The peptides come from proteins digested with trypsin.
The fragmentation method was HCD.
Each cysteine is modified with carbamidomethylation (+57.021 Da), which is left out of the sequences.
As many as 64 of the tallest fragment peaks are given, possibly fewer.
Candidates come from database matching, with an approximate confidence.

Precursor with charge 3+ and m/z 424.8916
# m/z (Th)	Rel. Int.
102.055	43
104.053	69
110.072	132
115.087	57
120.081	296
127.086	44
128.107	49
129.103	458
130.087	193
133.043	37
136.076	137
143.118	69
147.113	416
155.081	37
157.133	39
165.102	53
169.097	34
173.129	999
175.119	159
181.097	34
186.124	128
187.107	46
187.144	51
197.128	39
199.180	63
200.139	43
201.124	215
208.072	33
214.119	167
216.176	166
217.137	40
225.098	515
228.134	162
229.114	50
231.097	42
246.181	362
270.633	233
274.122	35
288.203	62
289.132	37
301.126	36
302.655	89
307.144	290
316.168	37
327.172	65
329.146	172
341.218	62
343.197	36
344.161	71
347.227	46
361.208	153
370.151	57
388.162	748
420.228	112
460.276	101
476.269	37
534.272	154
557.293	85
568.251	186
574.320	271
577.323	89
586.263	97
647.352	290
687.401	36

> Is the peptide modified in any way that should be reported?
No, nothing to report.

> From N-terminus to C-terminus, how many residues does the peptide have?
Length: 11 residues.

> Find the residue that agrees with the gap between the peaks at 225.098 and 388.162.
The gap amounts to 163.064; the matching residue is tyrosine (Y) at residue mass 163.063.

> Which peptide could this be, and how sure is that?
SHYPTLNVDVK, 99%

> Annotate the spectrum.
mz,ion
110.072,imm(H)
129.103,y1-H2O
130.087,y1-NH3
136.076,imm(Y)
147.113,y1
225.098,b2
246.181,y2
329.146,internal-NVD
343.197,y3-H2O
361.208,y3
370.151,b3-H2O
388.162,b3
460.276,y4
557.293,y5-NH3
568.251,b5-H2O
574.320,y5
586.263,b5
687.401,y6